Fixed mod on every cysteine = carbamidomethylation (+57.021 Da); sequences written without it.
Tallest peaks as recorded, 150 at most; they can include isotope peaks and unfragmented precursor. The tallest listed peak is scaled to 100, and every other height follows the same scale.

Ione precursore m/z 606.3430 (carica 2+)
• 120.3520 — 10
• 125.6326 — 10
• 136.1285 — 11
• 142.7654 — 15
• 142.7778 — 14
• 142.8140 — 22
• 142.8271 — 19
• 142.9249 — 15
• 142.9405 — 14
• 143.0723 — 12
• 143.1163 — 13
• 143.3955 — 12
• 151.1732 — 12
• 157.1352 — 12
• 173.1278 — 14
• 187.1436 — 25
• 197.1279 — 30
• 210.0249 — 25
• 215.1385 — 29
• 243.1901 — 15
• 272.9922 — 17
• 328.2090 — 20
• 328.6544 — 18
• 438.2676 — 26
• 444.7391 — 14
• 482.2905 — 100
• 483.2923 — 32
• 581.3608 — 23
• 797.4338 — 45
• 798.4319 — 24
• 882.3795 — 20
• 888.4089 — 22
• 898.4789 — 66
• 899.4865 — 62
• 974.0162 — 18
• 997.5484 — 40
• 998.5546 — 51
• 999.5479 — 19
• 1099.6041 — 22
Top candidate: ITVTSEVPFSK(+4), 0.99
Calculated monoisotopic mass: 1210.6747 Da; Error: -2.7 ppm; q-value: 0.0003; Taxon: Homo sapiens; Order not shown by the fragments: I1-T2, S5-E6, P8-K11
Peak assignments:
ion	m/z
a_2	187.1436
b_2-H2O	197.1279
b_2	215.1385
y_4	482.2905
y_4 isotope	483.2923
y_5	581.3608
y_7	797.4338
y_7 isotope	798.4319
y_8	898.4789
y_8 isotope	899.4865
y_9	997.5484

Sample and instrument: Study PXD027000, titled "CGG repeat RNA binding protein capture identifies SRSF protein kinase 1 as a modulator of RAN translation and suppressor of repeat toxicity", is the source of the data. This one is from Homo sapiens. Triplex SILAC HEK293T, PP7-tagged RNA baits captured with PCP-3xFLAG on M2 FLAG beads; on-bead DTT reduction and trypsin digestion; 50 cm PepMap C18 nano-LC, 180 min gradient; Orbitrap Fusion. Conditions of this sample: strain: HEK293T; material: cells; extract: FLAG pull-down of PP7-tagged RNA. Proteolytic enzyme: trypsin. Mass spectrometer: Orbitrap Fusion. Fragmentation method: HCD.